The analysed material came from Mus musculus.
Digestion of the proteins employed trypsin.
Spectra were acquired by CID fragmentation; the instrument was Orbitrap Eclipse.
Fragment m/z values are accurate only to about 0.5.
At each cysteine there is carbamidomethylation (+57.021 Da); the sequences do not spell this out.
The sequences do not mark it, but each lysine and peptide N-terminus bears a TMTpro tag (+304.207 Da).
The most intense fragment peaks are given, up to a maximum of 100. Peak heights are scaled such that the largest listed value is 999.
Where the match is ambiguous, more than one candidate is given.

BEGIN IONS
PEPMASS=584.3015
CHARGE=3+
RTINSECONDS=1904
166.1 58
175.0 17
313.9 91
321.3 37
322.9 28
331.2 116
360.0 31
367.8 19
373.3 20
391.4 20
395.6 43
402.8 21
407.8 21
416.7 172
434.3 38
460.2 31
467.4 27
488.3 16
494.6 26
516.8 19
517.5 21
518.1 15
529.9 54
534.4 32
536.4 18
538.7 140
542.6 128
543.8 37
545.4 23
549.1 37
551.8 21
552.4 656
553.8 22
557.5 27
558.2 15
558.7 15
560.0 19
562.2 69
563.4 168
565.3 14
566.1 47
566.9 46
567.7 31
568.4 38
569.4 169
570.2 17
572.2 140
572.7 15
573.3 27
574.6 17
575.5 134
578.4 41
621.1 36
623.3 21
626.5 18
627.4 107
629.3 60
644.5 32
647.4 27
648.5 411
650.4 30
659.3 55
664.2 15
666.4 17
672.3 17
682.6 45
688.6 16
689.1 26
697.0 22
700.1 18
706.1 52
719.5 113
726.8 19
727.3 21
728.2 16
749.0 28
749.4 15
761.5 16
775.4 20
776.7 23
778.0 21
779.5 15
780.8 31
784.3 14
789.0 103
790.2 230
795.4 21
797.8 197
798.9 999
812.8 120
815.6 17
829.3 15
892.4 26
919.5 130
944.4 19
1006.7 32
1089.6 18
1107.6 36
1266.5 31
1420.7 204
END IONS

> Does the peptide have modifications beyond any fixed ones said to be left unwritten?
No, nothing to report.

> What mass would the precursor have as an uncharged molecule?
Computed: 1749.883 Da. Method: (m/z − 1.00728) × 3.

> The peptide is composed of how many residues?
Its length is 13 residues.

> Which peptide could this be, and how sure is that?
EVDAAESTPTDRR
Est. probability: 99%

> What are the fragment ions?
y10++ = 552.4; b3 = 648.5; b5 = 790.2; b11 = 1420.7; y7++ = 416.7; b6 = 919.5; y2 = 331.2; b4 = 719.5; y5-NH3 = 627.4; b12++ = 789.0; y12++ = 659.3; b1 = 434.3; b8 = 1107.6; b7 = 1006.7; y5++ = 322.9; y6++ = 373.3